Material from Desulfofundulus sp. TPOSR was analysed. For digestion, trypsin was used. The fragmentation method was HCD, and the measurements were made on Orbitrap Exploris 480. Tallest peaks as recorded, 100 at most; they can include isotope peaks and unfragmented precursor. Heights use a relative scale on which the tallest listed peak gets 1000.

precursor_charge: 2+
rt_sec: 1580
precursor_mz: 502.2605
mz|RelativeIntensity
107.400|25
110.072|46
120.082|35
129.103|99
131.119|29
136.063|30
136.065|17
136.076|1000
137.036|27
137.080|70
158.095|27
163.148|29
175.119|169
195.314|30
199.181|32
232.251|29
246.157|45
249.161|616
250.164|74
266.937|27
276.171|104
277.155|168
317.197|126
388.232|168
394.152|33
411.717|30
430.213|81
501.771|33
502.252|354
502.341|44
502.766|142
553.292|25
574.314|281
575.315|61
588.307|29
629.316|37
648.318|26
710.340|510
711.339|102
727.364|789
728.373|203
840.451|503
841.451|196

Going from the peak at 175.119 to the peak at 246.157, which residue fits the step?
That is a gap of 71.038, so it matches alanine (A) (residue mass 71.037).

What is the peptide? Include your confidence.
YLH[+15.9949]WAAAR (probable)

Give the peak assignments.
m/z 110.07: imm H
m/z 136.08: imm Y
m/z 137.08: imm Y iso1
m/z 158.10: y1-NH3
m/z 175.12: y1
m/z 246.16: y2
m/z 249.16: a2
m/z 250.16: a2 iso1
m/z 277.16: b2
m/z 317.20: y3
m/z 388.23: y4
m/z 430.21: b3
m/z 574.31: y5
m/z 575.32: y5 iso1
m/z 710.34: y6-NH3
m/z 711.34: y6-NH3 iso1
m/z 727.36: y6
m/z 728.37: y6 iso1
m/z 840.45: y7
m/z 841.45: y7 iso1

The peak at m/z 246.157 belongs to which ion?
At m/z 246.157 the ion is y2, which denotes the last 2 residues (AR), charge 1+.

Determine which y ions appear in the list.
y1, y2, y3, y4, y5, y6 and y7.

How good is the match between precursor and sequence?
+2.9 ppm, based on a calculated m/z of 502.2591.